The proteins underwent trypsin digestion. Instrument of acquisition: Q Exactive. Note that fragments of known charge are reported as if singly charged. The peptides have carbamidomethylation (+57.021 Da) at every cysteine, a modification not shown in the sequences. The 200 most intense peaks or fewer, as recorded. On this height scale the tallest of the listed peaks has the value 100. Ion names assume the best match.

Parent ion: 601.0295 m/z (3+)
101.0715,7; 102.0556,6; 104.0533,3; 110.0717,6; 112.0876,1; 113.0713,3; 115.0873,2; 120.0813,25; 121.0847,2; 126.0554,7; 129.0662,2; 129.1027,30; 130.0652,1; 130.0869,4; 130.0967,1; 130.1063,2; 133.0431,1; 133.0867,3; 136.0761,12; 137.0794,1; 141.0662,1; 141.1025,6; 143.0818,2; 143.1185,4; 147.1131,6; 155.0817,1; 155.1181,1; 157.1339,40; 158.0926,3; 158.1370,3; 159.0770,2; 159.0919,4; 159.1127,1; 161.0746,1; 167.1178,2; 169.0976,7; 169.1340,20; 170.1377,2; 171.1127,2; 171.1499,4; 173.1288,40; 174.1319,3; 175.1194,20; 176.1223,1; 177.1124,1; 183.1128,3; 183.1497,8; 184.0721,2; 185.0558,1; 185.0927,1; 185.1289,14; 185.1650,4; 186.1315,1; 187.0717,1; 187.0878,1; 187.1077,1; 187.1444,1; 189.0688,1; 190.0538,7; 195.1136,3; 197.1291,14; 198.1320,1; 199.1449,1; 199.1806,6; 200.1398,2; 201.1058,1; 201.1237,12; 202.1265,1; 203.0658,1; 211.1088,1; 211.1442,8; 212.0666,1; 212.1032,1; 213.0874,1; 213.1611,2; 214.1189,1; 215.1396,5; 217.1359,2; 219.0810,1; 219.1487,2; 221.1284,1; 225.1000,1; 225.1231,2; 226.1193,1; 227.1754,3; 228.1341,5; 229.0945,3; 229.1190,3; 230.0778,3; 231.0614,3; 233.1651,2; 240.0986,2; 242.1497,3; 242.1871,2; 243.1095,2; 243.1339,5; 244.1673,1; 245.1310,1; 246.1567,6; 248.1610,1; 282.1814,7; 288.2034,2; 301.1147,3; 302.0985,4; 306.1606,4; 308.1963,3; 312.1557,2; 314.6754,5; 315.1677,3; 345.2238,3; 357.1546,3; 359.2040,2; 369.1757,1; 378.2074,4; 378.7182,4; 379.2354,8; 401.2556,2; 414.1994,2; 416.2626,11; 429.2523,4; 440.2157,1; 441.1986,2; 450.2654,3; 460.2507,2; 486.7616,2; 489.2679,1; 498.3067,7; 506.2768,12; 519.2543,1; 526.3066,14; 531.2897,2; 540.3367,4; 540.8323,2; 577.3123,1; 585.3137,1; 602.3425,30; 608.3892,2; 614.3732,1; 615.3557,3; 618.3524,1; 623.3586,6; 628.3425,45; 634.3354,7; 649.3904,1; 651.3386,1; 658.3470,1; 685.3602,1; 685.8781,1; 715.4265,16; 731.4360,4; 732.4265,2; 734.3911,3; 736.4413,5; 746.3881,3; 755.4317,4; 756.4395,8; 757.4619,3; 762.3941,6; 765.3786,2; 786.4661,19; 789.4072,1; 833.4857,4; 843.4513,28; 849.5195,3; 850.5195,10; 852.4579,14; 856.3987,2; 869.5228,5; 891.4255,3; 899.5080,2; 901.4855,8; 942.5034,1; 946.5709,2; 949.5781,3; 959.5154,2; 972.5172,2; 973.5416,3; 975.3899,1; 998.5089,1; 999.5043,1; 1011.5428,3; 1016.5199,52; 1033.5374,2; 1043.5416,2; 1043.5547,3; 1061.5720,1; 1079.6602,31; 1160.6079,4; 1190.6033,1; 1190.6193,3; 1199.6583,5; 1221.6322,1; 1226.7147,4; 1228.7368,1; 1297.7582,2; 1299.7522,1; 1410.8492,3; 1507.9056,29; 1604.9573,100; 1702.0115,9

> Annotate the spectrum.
[(175.1194, "y1"), (359.2040, "y3"), (460.2507, "y4"), (531.2897, "y5"), (628.3425, "y6"), (314.6754, "y6++"), (756.4395, "y7"), (869.5228, "y8"), (1079.6602, "y10"), (540.3367, "y10++"), (1297.7582, "y12"), (649.3904, "y12++"), (1410.8492, "y13"), (1507.9056, "y14"), (1604.9573, "y15"), (1702.0115, "y16"), (197.1291, "b2"), (158.0926, "y1-NH3"), (306.1606, "y6-NH3++"), (169.1340, "a2"), (282.1814, "int(PLA)"), (308.1963, "int(PPL)"), (379.2354, "int(PPLA)"), (429.2523, "int(PLAF)"), (526.3066, "int(PPLAF)"), (623.3586, "int(PPPLAF)"), (112.0876, "imm. R-NH3"), (120.0813, "imm. F"), (121.0847, "imm. F isotope"), (170.1377, "a2 isotope"), (176.1223, "y1 isotope"), (198.1320, "b2 isotope")]

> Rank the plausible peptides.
{"VPPPLAFPIIKPATPSR": "99%"}